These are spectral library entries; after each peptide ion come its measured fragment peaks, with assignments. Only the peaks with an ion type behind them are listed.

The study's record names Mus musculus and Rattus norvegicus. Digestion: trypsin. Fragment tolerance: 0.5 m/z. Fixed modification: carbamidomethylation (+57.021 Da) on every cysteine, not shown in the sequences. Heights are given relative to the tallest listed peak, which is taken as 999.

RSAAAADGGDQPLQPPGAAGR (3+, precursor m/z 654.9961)
313.2 181 y7^2 or b7-H2O^2
431.3 30 y5
436.8 23 b10^2
457.3 33 b5
482.4 174 y10^2
546.4 29 y11^2
549.3 71 b12^2
605.9 143 b13^2
625.4 999 y7
626.4 249 y7 M+1
670.0 214 b14^2
700.4 21 b8
739.4 24 b9-H2O
753.5 167 y8
754.4 52 y8 M+1
831.1 32 b18^2
866.6 84 y9
867.7 28 y9 M+1
872.5 27 b10
963.6 94 y10
964.6 23 y10 M+1
1000.5 199 b11
1001.5 62 b11 M+1
1210.7 34 b13
1338.8 54 b14
1339.7 42 b14 M+1
Confidence: high